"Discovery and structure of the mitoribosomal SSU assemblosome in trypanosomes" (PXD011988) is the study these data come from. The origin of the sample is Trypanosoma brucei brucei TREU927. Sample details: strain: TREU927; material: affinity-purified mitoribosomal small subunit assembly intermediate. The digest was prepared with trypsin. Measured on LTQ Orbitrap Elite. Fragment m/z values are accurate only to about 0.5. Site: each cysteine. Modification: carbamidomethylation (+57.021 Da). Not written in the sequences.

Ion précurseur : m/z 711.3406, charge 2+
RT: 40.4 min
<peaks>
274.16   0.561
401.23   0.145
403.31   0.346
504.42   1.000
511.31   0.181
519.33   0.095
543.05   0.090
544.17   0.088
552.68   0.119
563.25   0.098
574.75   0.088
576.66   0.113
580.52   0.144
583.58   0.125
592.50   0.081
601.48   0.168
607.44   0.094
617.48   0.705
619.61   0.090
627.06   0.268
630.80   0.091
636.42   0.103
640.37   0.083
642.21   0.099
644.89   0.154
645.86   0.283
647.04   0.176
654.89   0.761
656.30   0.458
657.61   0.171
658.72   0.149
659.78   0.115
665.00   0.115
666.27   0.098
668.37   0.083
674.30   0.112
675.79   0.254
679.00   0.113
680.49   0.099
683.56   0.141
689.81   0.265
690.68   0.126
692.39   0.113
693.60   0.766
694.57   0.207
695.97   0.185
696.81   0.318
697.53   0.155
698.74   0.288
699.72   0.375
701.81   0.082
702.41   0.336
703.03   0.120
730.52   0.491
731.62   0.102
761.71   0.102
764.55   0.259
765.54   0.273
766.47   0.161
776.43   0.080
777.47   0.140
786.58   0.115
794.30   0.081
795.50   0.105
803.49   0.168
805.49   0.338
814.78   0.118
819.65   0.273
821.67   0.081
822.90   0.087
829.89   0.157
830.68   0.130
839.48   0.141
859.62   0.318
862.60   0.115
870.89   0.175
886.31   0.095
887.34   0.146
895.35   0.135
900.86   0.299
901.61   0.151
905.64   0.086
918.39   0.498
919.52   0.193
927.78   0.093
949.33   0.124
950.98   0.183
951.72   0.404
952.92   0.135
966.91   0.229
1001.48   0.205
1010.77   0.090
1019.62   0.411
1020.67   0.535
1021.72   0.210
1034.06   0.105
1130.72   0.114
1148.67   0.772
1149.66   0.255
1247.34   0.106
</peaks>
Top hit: LCECELLTEVR (very strong, 99%)
Modified residues: only the fixed ones | Molecular formula: C58H100N16O21S2 | Monoisotopic mass: 1420.6690 Da | Precursor error: -1.7 ppm | Explained intensity: 35% | Bonds covered: 7 of 10 | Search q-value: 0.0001 | Protein match: Uncharacterized protein (Tb09.160.5120, Q38EN9) | Location: 1251-1261 | Organism: Trypanosoma brucei | Stretches of unproven order: T8-R11
Ions assigned: 274.16: b2 or y2 | 403.31: y3 or b3 | 504.42: y4 | 563.25: b4 | 617.48: y5 | 654.89: y10++ | 674.30: b5-H2O | 692.39: b5 | 702.41: precursor-H2O++ | 730.52: y6 | 731.62: y6 isotope | 805.49: b6 | 859.62: y7 | 918.39: b7 | 919.52: b7 isotope | 1019.62: y8 | 1148.67: y9 | 1149.66: y9 isotope